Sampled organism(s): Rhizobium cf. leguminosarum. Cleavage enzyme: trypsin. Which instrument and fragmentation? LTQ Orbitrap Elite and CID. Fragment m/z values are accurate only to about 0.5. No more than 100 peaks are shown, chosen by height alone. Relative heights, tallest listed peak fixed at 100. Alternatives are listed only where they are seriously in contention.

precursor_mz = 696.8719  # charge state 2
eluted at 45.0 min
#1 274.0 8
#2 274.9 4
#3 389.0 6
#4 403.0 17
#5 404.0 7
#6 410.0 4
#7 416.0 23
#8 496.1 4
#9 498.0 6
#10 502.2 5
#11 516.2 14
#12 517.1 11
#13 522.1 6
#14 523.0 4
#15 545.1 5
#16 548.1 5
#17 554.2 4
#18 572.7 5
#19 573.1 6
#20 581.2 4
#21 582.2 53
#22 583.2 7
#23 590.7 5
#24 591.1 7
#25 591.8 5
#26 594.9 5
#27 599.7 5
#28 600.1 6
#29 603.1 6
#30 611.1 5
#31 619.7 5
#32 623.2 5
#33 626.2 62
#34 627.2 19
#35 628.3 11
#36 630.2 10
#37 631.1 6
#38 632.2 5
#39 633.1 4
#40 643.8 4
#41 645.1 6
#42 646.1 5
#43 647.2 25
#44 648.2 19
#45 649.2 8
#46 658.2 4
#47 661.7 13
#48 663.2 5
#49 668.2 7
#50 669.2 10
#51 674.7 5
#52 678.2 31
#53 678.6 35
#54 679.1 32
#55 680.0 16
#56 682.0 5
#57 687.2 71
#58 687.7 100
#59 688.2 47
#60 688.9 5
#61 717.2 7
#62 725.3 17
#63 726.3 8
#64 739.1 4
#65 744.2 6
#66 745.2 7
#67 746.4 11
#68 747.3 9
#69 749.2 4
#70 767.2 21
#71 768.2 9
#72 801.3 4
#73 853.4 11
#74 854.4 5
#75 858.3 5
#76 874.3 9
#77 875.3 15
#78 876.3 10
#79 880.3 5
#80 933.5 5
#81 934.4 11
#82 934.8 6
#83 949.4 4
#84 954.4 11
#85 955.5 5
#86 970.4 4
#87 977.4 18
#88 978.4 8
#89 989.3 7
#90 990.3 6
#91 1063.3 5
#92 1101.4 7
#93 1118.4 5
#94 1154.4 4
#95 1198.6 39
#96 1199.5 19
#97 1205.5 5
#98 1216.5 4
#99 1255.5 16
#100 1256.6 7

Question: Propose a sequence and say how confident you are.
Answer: HGPFTQVPLPGSR
P(correct): 0.99

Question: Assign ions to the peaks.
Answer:
| m/z | ion |
|---|---|
| 416.0 | y4 |
| 626.2 | y6 |
| 725.3 | y7 |
| 853.4 | y8 |
| 954.4 | y9 |
| 1101.4 | y10 |
| 1198.6 | y11 |
| 1255.5 | y12 |
| 668.2 | b6 |
| 767.2 | b7 |
| 977.4 | b9 |
| 274.0 | b3-H2O |
| 522.1 | b5-H2O |
| 749.2 | b7-H2O |
| 687.7 | precursor-H2O^2 |
| 627.2 | y6 isotope |
| 726.3 | y7 isotope |
| 768.2 | b7 isotope |
| 854.4 | y8 isotope |
| 955.5 | y9 isotope |
| 978.4 | b9 isotope |
| 1199.5 | y11 isotope |
| 1256.6 | y12 isotope |